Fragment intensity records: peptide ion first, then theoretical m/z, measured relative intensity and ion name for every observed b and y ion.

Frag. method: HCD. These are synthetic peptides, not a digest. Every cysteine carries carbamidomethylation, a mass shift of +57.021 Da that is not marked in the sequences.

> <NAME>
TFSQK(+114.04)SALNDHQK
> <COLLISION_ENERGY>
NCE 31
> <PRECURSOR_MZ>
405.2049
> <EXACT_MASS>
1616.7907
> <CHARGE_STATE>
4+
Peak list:
147.113	23 [y1]
206.619	7 [y3 2+]
249.123	41 [b2]
264.132	6 [y4 2+]
275.171	21 [y2]
321.154	15 [y5 2+]
336.155	3 [b3]
377.696	36 [y6 2+]
412.230	38 [y3]
413.214	33 [y7 2+]
456.730	44 [y8 2+]
457.232	34 [y11 3+]
506.255	4 [y12 3+]
527.257	33 [y4]
577.799	13 [y9 2+]
641.300	100 [y5]
685.345	5 [y11 2+]
706.352	3 [b5]
754.384	43 [y6]
825.421	18 [y7]
912.453	26 [y8]

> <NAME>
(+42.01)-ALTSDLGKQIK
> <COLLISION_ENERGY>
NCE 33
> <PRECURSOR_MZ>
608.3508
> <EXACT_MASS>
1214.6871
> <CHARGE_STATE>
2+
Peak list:
147.113	65 [y1]
227.139	100 [b2]
260.197	25 [y2]
328.187	49 [b3]
343.732	8 [y6 2+]
388.255	24 [y3]
401.245	9 [y7 2+]
444.761	32 [y8 2+]
495.285	76 [y9 2+]
516.350	9 [y4]
530.246	11 [b5]
551.827	45 [y10 2+]
573.372	52 [y5]
643.330	11 [b6]
686.456	42 [y6]
700.351	5 [b7]
801.483	42 [y7]
828.446	3 [b8]
888.515	92 [y8]
956.505	20 [b9]
989.563	75 [y9]
1069.589	9 [b10]
1102.647	5 [y10]

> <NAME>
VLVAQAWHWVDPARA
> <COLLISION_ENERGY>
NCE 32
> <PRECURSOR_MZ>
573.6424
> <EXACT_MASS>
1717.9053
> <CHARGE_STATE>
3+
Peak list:
213.160	60 [b2]
312.228	8 [b3]
414.246	100 [y4]
476.243	16 [y8 2+]
529.273	13 [y5]
569.283	10 [y9 2+]
604.802	12 [y10 2+]
628.341	18 [y6]
668.831	12 [y11 2+]
704.349	55 [y12 2+]
753.884	68 [y13 2+]
810.426	16 [y14 2+]
814.421	34 [y7]
815.436	9 [b14 2+]
951.480	26 [y8]
1137.559	13 [y9]
1208.596	5 [y10]

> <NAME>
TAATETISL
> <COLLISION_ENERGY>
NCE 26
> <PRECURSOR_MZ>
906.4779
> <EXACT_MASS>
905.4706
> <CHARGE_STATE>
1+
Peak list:
173.092	9 [b2]
219.134	13 [y2]
244.129	18 [b3]
332.218	4 [y3]
345.177	31 [b4]
433.266	11 [y4]
474.219	56 [b5]
562.308	9 [y5]
575.267	100 [b6]
663.356	11 [y6]
688.351	73 [b7]
734.393	4 [y7]
775.383	33 [b8]

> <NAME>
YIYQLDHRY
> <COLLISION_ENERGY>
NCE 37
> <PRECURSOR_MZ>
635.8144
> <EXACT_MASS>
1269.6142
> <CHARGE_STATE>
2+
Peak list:
182.081	1 [y1]
277.155	15 [b2]
338.182	6 [y2]
416.209	2 [y6 2+]
440.218	3 [b3]
475.241	100 [y3]
497.741	2 [y7 2+]
554.283	1 [y8 2+]
590.268	12 [y4]
703.352	22 [y5]
796.388	5 [b6]
831.411	30 [y6]
994.474	51 [y7]
1107.558	4 [y8]

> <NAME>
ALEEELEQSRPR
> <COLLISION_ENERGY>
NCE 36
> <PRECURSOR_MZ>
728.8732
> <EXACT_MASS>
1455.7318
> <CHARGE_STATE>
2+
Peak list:
175.119	38 [y1]
185.128	99 [b2]
272.172	100 [y2]
314.171	36 [b3]
386.707	10 [y6 2+]
428.273	5 [y3]
443.249	48 [y7 2+]
507.770	57 [y8 2+]
515.305	15 [y4]
572.291	79 [y9 2+]
636.813	54 [y10 2+]
643.363	38 [y5]
685.340	14 [b6]
693.355	35 [y11 2+]
772.406	30 [y6]
814.383	5 [b7]
885.490	29 [y7]
1014.533	25 [y8]
1143.575	21 [y9]
1185.575	26 [b10]
1272.618	13 [y10]
1282.627	4 [b11]

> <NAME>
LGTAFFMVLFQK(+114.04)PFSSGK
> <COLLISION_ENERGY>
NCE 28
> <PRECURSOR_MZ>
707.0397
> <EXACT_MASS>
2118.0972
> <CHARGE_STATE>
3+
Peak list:
147.113	5 [y1]
171.113	20 [b2]
204.134	7 [y2]
272.160	17 [b3]
291.166	13 [y3]
343.198	9 [b4]
378.198	17 [y4]
432.732	11 [y7 2+]
496.762	11 [y8 2+]
570.296	25 [y9 2+]
622.320	100 [y6]
626.838	10 [y10 2+]
676.372	12 [y11 2+]
741.892	19 [y12 2+]
815.427	32 [y13 2+]
864.457	37 [y7]
867.443	8 [b8]
888.961	51 [y14 2+]
924.479	24 [y15 2+]
975.003	19 [y16 2+]
992.516	26 [y8]
1003.514	36 [y17 2+]
1139.584	44 [y9]
1252.668	29 [y10]
1351.737	10 [y11]

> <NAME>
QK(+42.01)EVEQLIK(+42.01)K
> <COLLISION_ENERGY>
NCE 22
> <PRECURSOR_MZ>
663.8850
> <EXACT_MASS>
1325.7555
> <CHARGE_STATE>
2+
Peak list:
147.113	54 [y1]
299.171	42 [b2]
317.218	85 [y2]
428.214	11 [b3]
430.302	35 [y3]
514.803	3 [y8 2+]
527.282	10 [b4]
543.386	33 [y4]
590.832	8 [b9 2+]
599.856	10 [y9 2+]
656.325	4 [b5]
671.445	45 [y5]
784.384	3 [b6]
800.488	100 [y6]
897.468	8 [b7]
899.556	56 [y7]
1010.552	22 [b8]
1028.599	86 [y8]
1180.657	13 [b9]
1198.704	3 [y9]

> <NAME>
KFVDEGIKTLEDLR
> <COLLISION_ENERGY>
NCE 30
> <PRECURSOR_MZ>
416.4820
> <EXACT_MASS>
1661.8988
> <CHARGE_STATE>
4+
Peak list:
175.119	37 [y1]
202.119	3 [y3 2+]
276.171	6 [b2]
288.203	100 [y2]
329.866	1 [y8 3+]
375.239	18 [b3]
403.230	68 [y3]
437.753	21 [y7 2+]
490.266	45 [b4]
494.295	4 [y8 2+]
509.782	14 [b9 2+]
522.806	23 [y9 2+]
532.273	24 [y4]
566.324	7 [b10 2+]
619.309	5 [b5]
645.357	10 [y5]
676.330	6 [b6]
746.404	23 [y6]
789.414	10 [b7]
874.499	4 [y7]
917.509	5 [b8]

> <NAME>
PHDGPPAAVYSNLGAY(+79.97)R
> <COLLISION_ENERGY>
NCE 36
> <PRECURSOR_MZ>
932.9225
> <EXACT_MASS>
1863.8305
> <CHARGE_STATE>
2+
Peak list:
175.119	41 [y1]
235.119	100 [b2]
350.146	25 [b3]
504.220	7 [b5]
546.207	10 [y4]
659.291	19 [y5]
729.842	27 [y13 2+]
743.347	8 [b8]
860.366	25 [y7]
884.396	11 [y16 2+]
1023.430	36 [y8]
1122.498	22 [y9]
1193.535	13 [y10]
1361.625	26 [y12]
1458.678	9 [y13]
1515.699	28 [y14]
1630.726	11 [y15]

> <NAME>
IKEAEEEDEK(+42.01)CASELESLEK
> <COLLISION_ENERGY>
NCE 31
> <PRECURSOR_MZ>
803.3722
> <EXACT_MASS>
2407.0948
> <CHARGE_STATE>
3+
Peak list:
147.113	26 [y1]
242.186	9 [b2]
276.155	22 [y2]
371.229	8 [b3]
389.239	23 [y3]
476.271	59 [y4]
571.309	9 [b5]
605.314	45 [y5]
700.351	9 [b6]
718.398	47 [y6]
829.394	10 [b7]
847.441	33 [y7]
934.473	100 [y8]
944.421	24 [b8]
1005.510	77 [y9]
1073.463	24 [b9]
1165.541	70 [y10]
1243.569	11 [b10]